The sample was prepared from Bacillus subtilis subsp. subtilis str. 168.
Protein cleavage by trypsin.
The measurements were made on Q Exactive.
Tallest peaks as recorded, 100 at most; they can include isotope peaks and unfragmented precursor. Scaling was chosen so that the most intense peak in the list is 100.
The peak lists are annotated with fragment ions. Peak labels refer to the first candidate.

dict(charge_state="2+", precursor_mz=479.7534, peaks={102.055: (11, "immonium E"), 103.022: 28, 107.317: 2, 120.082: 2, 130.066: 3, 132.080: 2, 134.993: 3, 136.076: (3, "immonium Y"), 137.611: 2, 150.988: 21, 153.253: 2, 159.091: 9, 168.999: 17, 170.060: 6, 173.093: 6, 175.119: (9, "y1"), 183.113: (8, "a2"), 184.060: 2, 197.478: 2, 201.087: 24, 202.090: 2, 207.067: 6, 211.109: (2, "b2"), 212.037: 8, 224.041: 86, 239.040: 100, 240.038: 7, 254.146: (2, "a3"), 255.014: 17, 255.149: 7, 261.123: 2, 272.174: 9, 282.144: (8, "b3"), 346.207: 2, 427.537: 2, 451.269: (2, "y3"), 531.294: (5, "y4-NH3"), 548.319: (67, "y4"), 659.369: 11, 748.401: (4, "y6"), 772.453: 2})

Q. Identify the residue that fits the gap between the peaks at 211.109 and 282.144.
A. Measured gap 71.035 versus residue mass 71.037: a match to alanine (A).

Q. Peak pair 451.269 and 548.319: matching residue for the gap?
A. The spacing comes out at 97.050. That corresponds to proline (P), residue mass 97.053.

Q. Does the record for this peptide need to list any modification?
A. Yes. Mods: cyclisation to pyroglutamate on the N-terminus.

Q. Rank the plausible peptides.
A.
1) [-17.0265]-QVAEPYIR, 98%

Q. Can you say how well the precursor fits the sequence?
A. The calculated m/z equals 479.7533; accordingly, the error equals +0.3 ppm.

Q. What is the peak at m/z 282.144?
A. The ion b3 accounts for m/z 282.144: the first 3 residues (QVA), charge 1+.